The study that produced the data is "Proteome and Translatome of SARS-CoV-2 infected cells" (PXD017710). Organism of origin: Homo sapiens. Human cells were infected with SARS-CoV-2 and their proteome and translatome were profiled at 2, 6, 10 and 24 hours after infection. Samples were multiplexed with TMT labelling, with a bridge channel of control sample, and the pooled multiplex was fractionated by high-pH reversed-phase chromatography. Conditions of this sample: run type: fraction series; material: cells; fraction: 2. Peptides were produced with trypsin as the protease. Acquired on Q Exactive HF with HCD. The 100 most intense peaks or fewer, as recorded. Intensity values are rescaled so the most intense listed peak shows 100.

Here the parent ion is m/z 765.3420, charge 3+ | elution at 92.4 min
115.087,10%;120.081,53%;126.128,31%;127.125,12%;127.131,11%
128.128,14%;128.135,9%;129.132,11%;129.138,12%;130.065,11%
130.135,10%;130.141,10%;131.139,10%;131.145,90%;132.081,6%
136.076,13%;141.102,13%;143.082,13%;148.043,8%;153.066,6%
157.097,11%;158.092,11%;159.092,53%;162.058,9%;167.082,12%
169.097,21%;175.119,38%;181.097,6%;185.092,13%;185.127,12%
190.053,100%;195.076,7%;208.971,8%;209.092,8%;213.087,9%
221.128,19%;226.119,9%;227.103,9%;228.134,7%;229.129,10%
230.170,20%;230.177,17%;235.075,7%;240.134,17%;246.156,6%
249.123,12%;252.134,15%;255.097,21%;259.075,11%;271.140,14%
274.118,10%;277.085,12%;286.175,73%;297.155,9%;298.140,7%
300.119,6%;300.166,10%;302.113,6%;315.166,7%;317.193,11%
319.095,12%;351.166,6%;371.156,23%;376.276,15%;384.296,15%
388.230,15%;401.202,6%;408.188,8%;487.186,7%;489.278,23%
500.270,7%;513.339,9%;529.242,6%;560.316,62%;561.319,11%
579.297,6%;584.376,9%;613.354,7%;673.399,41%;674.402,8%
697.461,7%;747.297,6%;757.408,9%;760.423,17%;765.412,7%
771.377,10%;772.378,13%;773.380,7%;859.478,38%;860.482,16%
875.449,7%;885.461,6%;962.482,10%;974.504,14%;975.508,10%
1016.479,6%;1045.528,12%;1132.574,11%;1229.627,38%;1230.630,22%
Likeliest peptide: (ac)-M(ox)EPAAGSSM(ox)EPSADWLATAAAR [0.99]
Mods: acetylation on the N-terminus, oxidation on M1 and oxidation on M9
Precursor error: +2.2 ppm
Labelled peaks:
tag reporter	126.128
tag reporter	127.125
tag reporter	127.131
tag reporter	128.128
tag reporter	128.135
tag reporter	129.132
tag reporter	129.138
tag reporter	130.135
tag reporter	130.141
tag reporter	131.139
tag reporter	131.145
y1-NH3	158.092
Imm-W	159.092
a1	162.058
y1	175.119
b1	190.053
y2-NH3	229.129
int PAA	240.134
y2	246.156
b2-CH4SO	255.097
int LAT	286.175
int PAAG	297.155
int EPA	298.140
y3-NH3	300.166
int ATAA	315.166
y3	317.193
b2	319.095
int PSAD	371.156
y4	388.230
b4	487.186
y5	489.278
y6	560.316
y6 isotope	561.319
y7	673.399
y7 isotope	674.402
y8	859.478
y8 isotope	860.482
y9	974.504
y9 isotope	975.508
y11	1132.574
y12	1229.627
y12 isotope	1230.630